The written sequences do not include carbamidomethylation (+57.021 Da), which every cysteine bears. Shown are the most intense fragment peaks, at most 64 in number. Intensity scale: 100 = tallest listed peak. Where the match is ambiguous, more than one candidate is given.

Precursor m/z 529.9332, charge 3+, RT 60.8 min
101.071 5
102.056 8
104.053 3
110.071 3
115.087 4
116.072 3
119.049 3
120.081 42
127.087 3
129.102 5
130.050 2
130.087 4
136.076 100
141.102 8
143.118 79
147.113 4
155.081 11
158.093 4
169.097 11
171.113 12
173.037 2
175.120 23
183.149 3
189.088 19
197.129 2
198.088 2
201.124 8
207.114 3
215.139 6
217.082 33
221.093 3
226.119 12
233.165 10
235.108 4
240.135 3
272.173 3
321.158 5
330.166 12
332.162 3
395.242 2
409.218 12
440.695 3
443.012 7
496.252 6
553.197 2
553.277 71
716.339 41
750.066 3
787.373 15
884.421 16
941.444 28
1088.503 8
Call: GISELFGPAYGSAYR
Conf.: secure, 99%
Close rivals: none
Theoretical neutral mass: 1586.7729 Da
Precursor mass error: +3.1 ppm
Intensity explained: 88%
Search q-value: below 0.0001
Protein: Glycogen synthase (glgA, A0A0B7GT63)
Location: 312-326
Precursor neutral mass: 1586.778 Da
Annotated peaks:
102.056  E immonium
120.081  F immonium
127.087  int GP-CO
136.076  Y immonium
141.102  int PA-CO
143.118  a2
155.081  int GP
158.093  y1-NH3
169.097  int PA
171.113  b2
175.120  y1
189.088  int SE-CO
201.124  int IS
207.114  int AY-CO
217.082  int SE
221.093  int YG
226.119  int GPA
235.108  int AY
240.135  b3-H2O
321.158  y2-NH3
330.166  int ISE
332.162  int PAY
409.218  y3
496.252  y4
553.277  y5
716.339  y6
787.373  y7
884.421  y8
941.444  y9
1088.503  y10

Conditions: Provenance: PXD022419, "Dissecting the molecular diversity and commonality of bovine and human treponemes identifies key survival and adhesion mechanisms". Conditions of this sample: material: cell pellet. Digestion: trypsin. Run on Q Exactive.